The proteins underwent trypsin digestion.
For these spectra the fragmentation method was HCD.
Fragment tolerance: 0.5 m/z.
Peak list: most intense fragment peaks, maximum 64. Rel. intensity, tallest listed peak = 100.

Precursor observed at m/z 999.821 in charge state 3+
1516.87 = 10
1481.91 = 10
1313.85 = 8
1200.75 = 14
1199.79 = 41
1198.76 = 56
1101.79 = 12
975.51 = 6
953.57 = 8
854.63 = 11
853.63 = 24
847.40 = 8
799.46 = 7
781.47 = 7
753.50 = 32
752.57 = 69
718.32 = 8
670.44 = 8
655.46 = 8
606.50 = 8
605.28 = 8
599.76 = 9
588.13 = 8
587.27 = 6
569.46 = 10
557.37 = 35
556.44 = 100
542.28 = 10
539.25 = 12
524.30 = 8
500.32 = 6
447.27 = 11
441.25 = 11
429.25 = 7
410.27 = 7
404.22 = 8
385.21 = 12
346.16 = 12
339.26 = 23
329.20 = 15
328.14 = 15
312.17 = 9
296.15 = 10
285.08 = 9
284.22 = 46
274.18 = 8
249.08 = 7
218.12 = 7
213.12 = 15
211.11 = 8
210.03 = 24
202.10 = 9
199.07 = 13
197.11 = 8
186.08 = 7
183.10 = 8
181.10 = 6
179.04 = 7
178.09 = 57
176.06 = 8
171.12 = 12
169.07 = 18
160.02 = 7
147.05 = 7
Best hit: SNC[+57.0215]DQLEKPDVETPADPTFTPVPIQAK (0.99)
Formula: C130H205N33O46S
Share of listed intensity explained: 49%
Backbone bonds with an ion: 16 of 26
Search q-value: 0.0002
Neutral mass: 2996.441 Da
Order not shown by the fragments: S1-N2, C3-Q5, P9-T13, P14-A15, T18-F19, P23-I24
Peaks accounted for: 147.05 y1, 202.10 b2, 218.12 y2, 346.16 y3, 556.44 y5, 557.37 y5 M+1, 587.27 b5-H2O, 605.28 b5, 655.46 y6, 718.32 b6, 752.57 y7, 753.50 y7 M+1, 847.40 b7, 853.63 y8, 854.63 y8 M+1, 975.51 b8, 1101.79 y10, 1198.76 y11, 1199.79 y11 M+1, 1313.85 y12, 1481.91 y14, 1516.87 b13